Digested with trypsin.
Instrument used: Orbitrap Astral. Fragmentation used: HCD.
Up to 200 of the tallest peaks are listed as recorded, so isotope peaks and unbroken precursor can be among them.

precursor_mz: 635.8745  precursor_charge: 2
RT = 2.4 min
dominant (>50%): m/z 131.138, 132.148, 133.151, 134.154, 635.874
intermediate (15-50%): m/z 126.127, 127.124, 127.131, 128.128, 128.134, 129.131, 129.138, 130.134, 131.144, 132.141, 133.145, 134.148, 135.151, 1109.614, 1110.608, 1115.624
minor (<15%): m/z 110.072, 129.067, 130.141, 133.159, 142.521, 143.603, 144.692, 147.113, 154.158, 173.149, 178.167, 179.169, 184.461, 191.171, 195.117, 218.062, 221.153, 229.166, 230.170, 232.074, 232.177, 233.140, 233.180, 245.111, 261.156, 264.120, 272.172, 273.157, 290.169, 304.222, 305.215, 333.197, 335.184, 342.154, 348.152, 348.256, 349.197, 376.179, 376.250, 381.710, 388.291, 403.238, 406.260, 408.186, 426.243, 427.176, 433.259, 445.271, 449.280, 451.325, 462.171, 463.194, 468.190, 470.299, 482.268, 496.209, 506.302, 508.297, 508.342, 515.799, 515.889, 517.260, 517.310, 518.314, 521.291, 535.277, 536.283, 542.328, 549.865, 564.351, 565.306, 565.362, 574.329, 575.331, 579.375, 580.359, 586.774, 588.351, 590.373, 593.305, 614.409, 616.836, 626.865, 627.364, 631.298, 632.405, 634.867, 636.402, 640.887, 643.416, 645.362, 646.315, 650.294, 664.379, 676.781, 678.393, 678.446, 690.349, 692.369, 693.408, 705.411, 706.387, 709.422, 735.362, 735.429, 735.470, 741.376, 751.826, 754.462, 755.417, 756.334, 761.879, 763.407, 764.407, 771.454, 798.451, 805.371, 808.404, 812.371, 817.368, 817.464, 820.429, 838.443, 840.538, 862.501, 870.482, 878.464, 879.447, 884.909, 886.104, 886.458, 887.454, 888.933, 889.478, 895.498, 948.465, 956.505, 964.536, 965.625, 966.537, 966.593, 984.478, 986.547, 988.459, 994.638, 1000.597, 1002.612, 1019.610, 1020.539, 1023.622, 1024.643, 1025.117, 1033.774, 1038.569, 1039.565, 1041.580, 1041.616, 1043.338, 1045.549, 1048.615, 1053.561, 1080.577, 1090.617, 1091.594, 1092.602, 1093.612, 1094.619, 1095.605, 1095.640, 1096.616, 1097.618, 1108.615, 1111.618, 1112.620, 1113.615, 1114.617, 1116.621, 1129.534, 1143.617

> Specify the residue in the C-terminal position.
Lysine, i.e. K.

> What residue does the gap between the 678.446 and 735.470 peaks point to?
gap=57.024; residue=glycine (G); residue mass=57.021

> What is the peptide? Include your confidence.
{"(+304.21)-AC(+57.02)GLGGK(+304.21)": "very high, 99%"}

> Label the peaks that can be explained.
mz,ion
451.325,y1
508.342,y2
565.362,y3
678.446,y4
735.470,y5
895.498,y6
376.250,b1
536.283,b2
593.305,b3
706.387,b4
763.407,b5
820.429,b6
878.464,y6-NH3
348.256,a1
565.306,a3
678.393,a4
626.865,precursor-H2O^2
627.364,precursor-NH3^2
635.874,precursor^2
305.215,intact tag
126.127,tag reporter
127.124,tag reporter
127.131,tag reporter
128.128,tag reporter
128.134,tag reporter
129.131,tag reporter
129.138,tag reporter
130.134,tag reporter
130.141,tag reporter
131.138,tag reporter
131.144,tag reporter
132.141,tag reporter
132.148,tag reporter
133.145,tag reporter
133.151,tag reporter
134.148,tag reporter
134.154,tag reporter
135.151,tag reporter
764.407,b5 13C

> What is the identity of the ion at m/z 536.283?
Ion: b2. m/z: 536.283. Corresponds to the first 2 residues (AC), charge 1+.

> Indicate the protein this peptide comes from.
Importin-5 (IPO5, O00410), residues 347 to 353; the same sequence is also encoded elsewhere (other genes: 1).